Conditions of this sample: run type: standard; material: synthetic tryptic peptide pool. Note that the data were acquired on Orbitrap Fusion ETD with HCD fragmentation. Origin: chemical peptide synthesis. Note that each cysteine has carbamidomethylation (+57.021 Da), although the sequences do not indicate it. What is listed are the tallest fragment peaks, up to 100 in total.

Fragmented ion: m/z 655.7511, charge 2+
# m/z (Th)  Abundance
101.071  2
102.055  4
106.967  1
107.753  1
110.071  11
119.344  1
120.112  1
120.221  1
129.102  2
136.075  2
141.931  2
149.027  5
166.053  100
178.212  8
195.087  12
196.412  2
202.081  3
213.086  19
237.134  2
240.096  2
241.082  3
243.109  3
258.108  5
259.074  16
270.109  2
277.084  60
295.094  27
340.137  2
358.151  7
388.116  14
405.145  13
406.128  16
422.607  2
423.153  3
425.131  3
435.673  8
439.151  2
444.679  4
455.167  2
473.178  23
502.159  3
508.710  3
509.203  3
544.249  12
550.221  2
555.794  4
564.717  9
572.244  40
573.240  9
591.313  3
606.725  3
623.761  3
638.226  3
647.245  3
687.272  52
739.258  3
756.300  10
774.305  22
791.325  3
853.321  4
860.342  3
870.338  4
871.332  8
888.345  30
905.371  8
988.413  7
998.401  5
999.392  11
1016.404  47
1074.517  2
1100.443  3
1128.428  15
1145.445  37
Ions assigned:
- 166.053: y1
- 295.094: y2
- 423.153: y3
- 739.258: y6
- 195.087: b2
- 358.151: b3
- 473.178: b4
- 572.244: b5
- 687.272: b6
- 774.305: b7
- 888.345: b8
- 444.679: b8 2+
- 1016.404: b9
- 508.710: b9 2+
- 1145.445: b10
- 277.084: y2-H2O
- 405.145: y3-H2O
- 406.128: y3-NH3
- 340.137: b3-H2O
- 455.167: b4-H2O
- 756.300: b7-H2O
- 870.338: b8-H2O
- 435.673: b8-H2O 2+
- 998.401: b9-H2O
- 1128.428: b10-NH3
- 564.717: b10-NH3 2+
- 544.249: a5
- 860.342: a8
- 988.413: a9
- 647.245: prec-NH3 2+
- 202.081: int. SN
- 240.096: int. QE-H2O
- 243.109: int. NQ
- 258.108: int. QE
- 101.071: Imm-Q
- 102.055: Imm-E
- 110.071: Imm-H
- 136.075: Imm-Y
- 509.203: b9 2+ M+1
- 573.240: b5 M+1
Matches:
* HGYDVDSNQEM[+15.9949], probability 99%
Modifications: oxidation on M11; Mass error: -0.3 ppm; Explained intensity: 81%; Bond coverage: 9 of 10; Neutral mass: 1309.488 Da